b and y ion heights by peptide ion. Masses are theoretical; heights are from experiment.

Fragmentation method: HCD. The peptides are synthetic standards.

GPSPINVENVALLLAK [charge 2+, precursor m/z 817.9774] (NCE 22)
m/z 147.113; height 8; assignment y1
m/z 155.081; height 6; assignment b2
m/z 218.150; height 10; assignment y2
m/z 242.114; height 11; assignment b3
m/z 331.234; height 12; assignment y3
m/z 339.166; height 2; assignment b4
m/z 444.318; height 8; assignment y4
m/z 452.250; height 11; assignment b5
m/z 557.402; height 6; assignment y5
m/z 566.293; height 6; assignment b6
m/z 628.439; height 7; assignment y6
m/z 665.362; height 8; assignment b7
m/z 697.424; height 100; assignment y13++
m/z 727.508; height 2; assignment y7
m/z 740.940; height 16; assignment y14++
m/z 794.404; height 6; assignment b8
m/z 841.551; height 7; assignment y8
m/z 970.593; height 26; assignment y9
m/z 1007.516; height 5; assignment b10
m/z 1069.662; height 10; assignment y10
m/z 1078.553; height 3; assignment b11
m/z 1183.704; height 14; assignment y11
m/z 1296.789; height 3; assignment y12
m/z 1304.721; height 4; assignment b13
m/z 1393.841; height 5; assignment y13
m/z 1417.805; height 4; assignment b14
m/z 1480.873; height 5; assignment y14

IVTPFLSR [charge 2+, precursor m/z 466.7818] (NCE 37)
m/z 175.119; height 24; assignment y1
m/z 213.160; height 57; assignment b2
m/z 262.151; height 13; assignment y2
m/z 310.182; height 39; assignment y5++
m/z 314.207; height 6; assignment b3
m/z 360.706; height 2; assignment y6++
m/z 375.235; height 28; assignment y3
m/z 522.303; height 50; assignment y4
m/z 619.356; height 100; assignment y5
m/z 720.404; height 70; assignment y6
m/z 819.472; height 18; assignment y7

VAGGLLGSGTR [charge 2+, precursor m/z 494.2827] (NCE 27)
m/z 171.113; height 64; assignment b2
m/z 175.119; height 3; assignment y1
m/z 228.134; height 19; assignment b3
m/z 276.167; height 1; assignment y2
m/z 285.156; height 14; assignment b4
m/z 295.666; height 2; assignment y6++
m/z 333.188; height 7; assignment y3
m/z 352.208; height 2; assignment y7++
m/z 380.719; height 1; assignment y8++
m/z 398.240; height 19; assignment b5
m/z 409.230; height 3; assignment y9++
m/z 420.220; height 11; assignment y4
m/z 444.749; height 7; assignment y10++
m/z 477.242; height 100; assignment y5
m/z 511.324; height 7; assignment b6
m/z 568.345; height 1; assignment b7
m/z 590.326; height 68; assignment y6
m/z 655.377; height 1; assignment b8
m/z 703.410; height 9; assignment y7
m/z 760.431; height 10; assignment y8
m/z 813.446; height 1; assignment b10
m/z 817.453; height 85; assignment y9
m/z 888.490; height 27; assignment y10

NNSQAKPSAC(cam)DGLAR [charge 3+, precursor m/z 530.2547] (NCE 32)
m/z 175.119; height 7; assignment y1
m/z 229.093; height 31; assignment b2
m/z 246.156; height 8; assignment y2
m/z 266.148; height 1; assignment y5++
m/z 316.125; height 9; assignment b3
m/z 346.163; height 9; assignment y6++
m/z 359.240; height 3; assignment y3
m/z 381.682; height 1; assignment y7++
m/z 416.262; height 41; assignment y4
m/z 444.184; height 1; assignment b4
m/z 473.724; height 37; assignment y9++
m/z 515.221; height 1; assignment b5
m/z 531.289; height 33; assignment y5
m/z 537.772; height 25; assignment y10++
m/z 573.290; height 18; assignment y11++
m/z 637.320; height 11; assignment y12++
m/z 680.836; height 41; assignment y13++
m/z 691.319; height 24; assignment y6
m/z 737.857; height 5; assignment y14++
m/z 762.356; height 10; assignment y7
m/z 849.388; height 12; assignment y8
m/z 898.438; height 1; assignment b9
m/z 946.441; height 100; assignment y9
m/z 1074.536; height 5; assignment y10
m/z 1145.573; height 3; assignment y11

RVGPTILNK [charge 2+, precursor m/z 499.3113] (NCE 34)
m/z 147.113; height 30; assignment y1
m/z 256.177; height 2; assignment b2
m/z 261.156; height 50; assignment y2
m/z 312.695; height 1; assignment b6++
m/z 313.198; height 3; assignment b3
m/z 369.237; height 2; assignment b7++
m/z 374.240; height 13; assignment y3
m/z 426.259; height 1; assignment b8++
m/z 487.324; height 2; assignment y4
m/z 511.299; height 48; assignment b5
m/z 624.383; height 100; assignment b6
m/z 685.424; height 1; assignment y6
m/z 737.467; height 72; assignment b7
m/z 742.446; height 2; assignment y7
m/z 851.510; height 36; assignment b8

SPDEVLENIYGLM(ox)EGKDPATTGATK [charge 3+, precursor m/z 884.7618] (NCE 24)
m/z 147.113; height 3; assignment y1
m/z 185.092; height 11; assignment b2
m/z 248.160; height 3; assignment y2
m/z 300.119; height 13; assignment b3
m/z 319.198; height 2; assignment y3
m/z 376.219; height 3; assignment y4
m/z 429.162; height 38; assignment b4
m/z 477.267; height 3; assignment y5
m/z 495.267; height 1; assignment y10++
m/z 523.777; height 4; assignment y11++
m/z 528.230; height 49; assignment b5
m/z 578.314; height 3; assignment y6
m/z 588.299; height 3; assignment y12++
m/z 641.314; height 20; assignment b6
m/z 661.816; height 10; assignment y13++
m/z 718.359; height 5; assignment y14++
m/z 746.404; height 22; assignment y8
m/z 746.869; height 24; assignment y15++
m/z 770.357; height 13; assignment b7
m/z 828.401; height 40; assignment y16++
m/z 861.431; height 9; assignment y9
m/z 884.943; height 77; assignment y17++
m/z 941.964; height 36; assignment y18++
m/z 953.941; height 5; assignment b17++
m/z 989.526; height 2; assignment y10
m/z 997.484; height 11; assignment b9
m/z 1006.486; height 65; assignment y19++
m/z 1046.548; height 9; assignment y11
m/z 1063.028; height 100; assignment y20++
m/z 1088.509; height 1; assignment b20++
m/z 1112.562; height 36; assignment y21++
m/z 1160.547; height 5; assignment b10
m/z 1175.590; height 3; assignment y12
m/z 1177.083; height 11; assignment y22++
m/z 1203.062; height 2; assignment b23++
m/z 1217.568; height 2; assignment b11
m/z 1234.597; height 17; assignment y23++
m/z 1322.626; height 2; assignment y13
m/z 1330.652; height 2; assignment b12
m/z 1492.731; height 3; assignment y15

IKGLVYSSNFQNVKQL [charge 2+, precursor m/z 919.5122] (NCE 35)
m/z 132.102; height 10; assignment y1
m/z 242.186; height 59; assignment b2
m/z 260.160; height 43; assignment y2
m/z 299.208; height 75; assignment b3
m/z 388.255; height 100; assignment y3
m/z 412.292; height 22; assignment b4
m/z 487.324; height 15; assignment y4
m/z 511.360; height 31; assignment b5
m/z 601.367; height 14; assignment y5
m/z 619.332; height 6; assignment b11++
m/z 674.424; height 26; assignment b6
m/z 676.354; height 7; assignment b12++
m/z 729.425; height 11; assignment y6
m/z 761.456; height 10; assignment b7
m/z 848.488; height 6; assignment b8
m/z 876.494; height 13; assignment y7
m/z 962.531; height 18; assignment b9
m/z 990.537; height 9; assignment y8
m/z 1077.569; height 10; assignment y9
m/z 1109.599; height 17; assignment b10
m/z 1164.601; height 20; assignment y10
m/z 1237.658; height 10; assignment b11
m/z 1327.664; height 28; assignment y11
m/z 1351.700; height 20; assignment b12
m/z 1426.733; height 18; assignment y12
m/z 1450.769; height 17; assignment b13
m/z 1596.838; height 15; assignment y14

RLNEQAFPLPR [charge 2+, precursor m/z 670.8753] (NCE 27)
m/z 175.119; height 37; assignment y1
m/z 272.172; height 35; assignment y2
m/z 430.225; height 10; assignment b7++
m/z 478.751; height 7; assignment b8++
m/z 482.309; height 31; assignment y4
m/z 513.278; height 59; assignment b4
m/z 629.377; height 10; assignment y5
m/z 641.337; height 38; assignment b5
m/z 712.374; height 28; assignment b6
m/z 828.473; height 65; assignment y7
m/z 859.442; height 79; assignment b7
m/z 1069.579; height 100; assignment b9
m/z 1071.558; height 9; assignment y9
m/z 1166.632; height 22; assignment b10
m/z 1184.642; height 56; assignment y10

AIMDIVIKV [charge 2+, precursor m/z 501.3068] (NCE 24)
m/z 185.128; height 36; assignment b2
m/z 246.181; height 11; assignment y2
m/z 409.246; height 10; assignment y7++
m/z 465.788; height 9; assignment y8++
m/z 571.418; height 9; assignment y5
m/z 686.445; height 21; assignment y6
m/z 817.485; height 100; assignment y7

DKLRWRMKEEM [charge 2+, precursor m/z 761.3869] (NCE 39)
m/z 150.058; height 24; assignment y1
m/z 244.129; height 16; assignment b2
m/z 279.101; height 4; assignment y2
m/z 357.213; height 9; assignment b3
m/z 428.251; height 8; assignment b6++
m/z 513.314; height 11; assignment b4
m/z 536.238; height 5; assignment y4
m/z 557.819; height 12; assignment b8++
m/z 622.340; height 11; assignment b9++
m/z 639.826; height 7; assignment y9++
m/z 667.279; height 3; assignment y5
m/z 686.861; height 21; assignment b10++
m/z 703.873; height 100; assignment y10++
m/z 823.380; height 10; assignment y6
m/z 855.495; height 4; assignment b6
m/z 986.535; height 16; assignment b7
m/z 1009.459; height 24; assignment y7

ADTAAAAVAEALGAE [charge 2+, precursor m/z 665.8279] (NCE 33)
m/z 148.060; height 100; assignment y1
m/z 187.071; height 9; assignment b2
m/z 219.098; height 34; assignment y2
m/z 276.119; height 24; assignment y3
m/z 288.119; height 19; assignment b3
m/z 359.156; height 17; assignment b4
m/z 389.203; height 22; assignment y4
m/z 430.193; height 25; assignment b5
m/z 460.240; height 10; assignment y5
m/z 501.230; height 39; assignment b6
m/z 572.267; height 36; assignment b7
m/z 589.283; height 3; assignment y6
m/z 660.320; height 8; assignment y7
m/z 671.336; height 23; assignment b8
m/z 742.373; height 10; assignment b9
m/z 759.388; height 3; assignment y8
m/z 871.416; height 11; assignment b10
m/z 942.453; height 10; assignment b11

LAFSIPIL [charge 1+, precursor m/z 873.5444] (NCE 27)
m/z 185.128; height 5; assignment b2
m/z 245.186; height 4; assignment y2
m/z 332.197; height 9; assignment b3
m/z 342.239; height 100; assignment y3
m/z 419.229; height 26; assignment b4
m/z 455.323; height 7; assignment y4
m/z 532.313; height 14; assignment b5

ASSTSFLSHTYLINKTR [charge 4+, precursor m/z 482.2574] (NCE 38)
m/z 159.076; height 44; assignment b2
m/z 175.119; height 47; assignment y1
m/z 202.634; height 3; assignment y3++
m/z 259.656; height 8; assignment y4++
m/z 276.167; height 32; assignment y2
m/z 316.198; height 5; assignment y5++
m/z 372.740; height 5; assignment y6++
m/z 404.262; height 34; assignment y3
m/z 454.272; height 8; assignment y7++
m/z 498.281; height 3; assignment y12+++
m/z 504.795; height 10; assignment y8++
m/z 518.305; height 100; assignment y4
m/z 527.291; height 6; assignment y13+++
m/z 573.325; height 41; assignment y9++
m/z 616.841; height 43; assignment y10++
m/z 631.389; height 68; assignment y5
m/z 673.383; height 26; assignment y11++
m/z 744.473; height 54; assignment y6
m/z 746.917; height 23; assignment y12++
m/z 790.433; height 25; assignment y13++
m/z 840.957; height 4; assignment y14++
m/z 907.536; height 78; assignment y7
m/z 1008.584; height 88; assignment y8
m/z 1145.643; height 17; assignment y9
m/z 1232.675; height 26; assignment y10

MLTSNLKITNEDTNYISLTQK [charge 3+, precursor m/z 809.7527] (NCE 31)
m/z 147.113; height 34; assignment y1
m/z 245.132; height 79; assignment b2
m/z 275.171; height 16; assignment y2
m/z 346.180; height 24; assignment b3
m/z 376.219; height 50; assignment y3
m/z 489.303; height 12; assignment y4
m/z 576.335; height 100; assignment y5
m/z 689.419; height 63; assignment y6
m/z 852.483; height 37; assignment y7
m/z 884.460; height 11; assignment y15++
m/z 966.525; height 27; assignment y8
m/z 998.023; height 23; assignment y17++
m/z 1041.539; height 21; assignment y18++
m/z 1067.573; height 29; assignment y9
m/z 1092.063; height 26; assignment y19++
m/z 1148.605; height 13; assignment y20++
m/z 1182.600; height 20; assignment y10
m/z 1311.643; height 11; assignment y11
m/z 1526.733; height 17; assignment y13